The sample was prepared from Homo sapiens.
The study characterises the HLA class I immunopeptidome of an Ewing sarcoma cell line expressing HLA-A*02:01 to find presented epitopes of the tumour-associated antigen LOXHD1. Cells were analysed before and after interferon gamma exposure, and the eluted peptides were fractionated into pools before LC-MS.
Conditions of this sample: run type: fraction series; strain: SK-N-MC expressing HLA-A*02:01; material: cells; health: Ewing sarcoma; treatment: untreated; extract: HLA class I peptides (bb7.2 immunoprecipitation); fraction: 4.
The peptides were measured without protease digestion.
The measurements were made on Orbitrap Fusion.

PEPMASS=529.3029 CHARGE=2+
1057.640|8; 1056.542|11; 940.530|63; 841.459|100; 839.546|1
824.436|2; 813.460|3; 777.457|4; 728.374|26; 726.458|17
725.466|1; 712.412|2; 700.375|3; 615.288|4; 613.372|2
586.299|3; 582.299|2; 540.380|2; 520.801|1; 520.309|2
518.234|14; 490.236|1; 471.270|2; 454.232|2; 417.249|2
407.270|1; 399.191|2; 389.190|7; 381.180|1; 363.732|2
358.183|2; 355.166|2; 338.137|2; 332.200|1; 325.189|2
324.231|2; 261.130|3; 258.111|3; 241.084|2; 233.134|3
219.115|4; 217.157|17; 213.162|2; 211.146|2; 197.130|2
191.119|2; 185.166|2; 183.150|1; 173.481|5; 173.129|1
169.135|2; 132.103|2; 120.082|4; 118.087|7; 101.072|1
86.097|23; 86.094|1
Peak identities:
86.097,imm L/I
101.072,imm Q
118.087,y1+
183.150,internal PL-CO
185.166,internal LV-CO
197.130,b2-CH4SO+
211.146,internal PL
213.162,internal LV
217.157,y2+
233.134,a2+
258.111,internal QE
261.130,b2+
324.231,internal PLL
325.189,b3-CH4SO+
355.166,internal QEP
389.190,b3+
454.232,b4-CH4SO+
490.236,a4+
518.234,b4+
540.380,y5+
615.288,b5+
700.375,a6+
728.374,b6+
777.457,b7-CH4SO+
813.460,a7+
824.436,b7-NH3+
841.459,b7+
940.530,b8+
ID: M(ox)LQEPLLVV
Chance of being right: 99%
Modified residues: oxidation on M1
Calculated mass: 1056.5889 Da
Precursor mass error: +2.2 ppm
Bonds covered: 7 of 8
Taxon: Homo sapiens